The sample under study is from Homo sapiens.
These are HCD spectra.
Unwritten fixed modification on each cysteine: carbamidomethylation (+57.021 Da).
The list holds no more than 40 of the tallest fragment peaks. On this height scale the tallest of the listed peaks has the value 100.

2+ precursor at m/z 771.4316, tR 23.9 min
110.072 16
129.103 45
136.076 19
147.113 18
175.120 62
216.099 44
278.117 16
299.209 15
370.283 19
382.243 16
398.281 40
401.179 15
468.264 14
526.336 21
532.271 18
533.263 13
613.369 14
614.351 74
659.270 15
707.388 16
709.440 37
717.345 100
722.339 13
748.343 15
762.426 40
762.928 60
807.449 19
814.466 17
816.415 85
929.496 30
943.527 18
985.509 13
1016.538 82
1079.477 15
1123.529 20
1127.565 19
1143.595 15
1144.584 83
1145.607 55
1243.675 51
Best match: KGIVQSIVGQGYHR
Estimated probability: 0.99
Other candidates: none
Modified residues: none
Mass error: +0.8 ppm
Intensity explained: 64%
Protein: CCR4-NOT transcription complex subunit 10 (CNOT10, Q9H9A5)
Residues: 418-431
Order not fixed by the main ion series: G2-I3, G9-Q10, G11-H13
Interpreted peaks: {"175.120": "y1", "532.271": "y4", "717.345": "y6", "816.415": "y7", "929.496": "y8", "1016.538": "y9", "1144.584": "y10", "1243.675": "y11", "707.388": "y13++", "299.209": "b3", "398.281": "b4", "526.336": "b5", "613.369": "b6", "1127.565": "y10-NH3", "370.283": "a4", "762.426": "prec-H2O++", "762.928": "prec-NH3++", "216.099": "QS internal", "110.072": "imm(H)", "136.076": "imm(Y)"}